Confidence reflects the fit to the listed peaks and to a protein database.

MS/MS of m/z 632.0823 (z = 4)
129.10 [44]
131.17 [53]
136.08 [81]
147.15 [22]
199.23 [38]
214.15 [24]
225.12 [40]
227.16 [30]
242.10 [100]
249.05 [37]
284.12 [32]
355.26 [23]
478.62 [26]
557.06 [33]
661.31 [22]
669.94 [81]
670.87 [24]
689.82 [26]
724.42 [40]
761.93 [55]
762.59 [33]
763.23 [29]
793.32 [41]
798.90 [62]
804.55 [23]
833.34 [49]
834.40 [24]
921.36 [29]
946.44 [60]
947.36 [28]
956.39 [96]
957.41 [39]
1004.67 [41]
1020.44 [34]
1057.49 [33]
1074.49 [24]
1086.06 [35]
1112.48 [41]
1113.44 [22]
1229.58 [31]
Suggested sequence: IQLYVARDDLPEGVYNEQFKK (99%)
Modified residues: none; Chemical formula: C115H177N29O35; Calculated monoisotopic mass: 2524.2962 Da; Precursor mass error: +1.5 ppm; Explained intensity: 50%; Bonds covered: 9 of 20; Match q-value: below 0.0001; Order taken from the database: I1-Q2, V5-D9, P11-E12, G13-V14, N16-K20
Assigned peaks: 242.10 b2; 956.39 y7; 669.94 y11(2+); 136.08 imm Y; 129.10 y1-H2O; 793.32 y6; 1004.67 y17(2+); 1112.48 y9; 724.42 y18(3+); 957.41 y7 isotope; 1086.06 y18(2+); 478.62 y7(2+) or y12-H2O(3+); 214.15 a2; 1074.49 b9; 355.26 b3; 1113.44 y9 isotope; 147.15 y1; 661.31 y5-H2O or y11-NH3(2+)

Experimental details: Protein cleavage by trypsin. Note that the data were acquired on Orbitrap Fusion with HCD fragmentation. Fragments were measured at unit resolution, so match them within 0.5 m/z.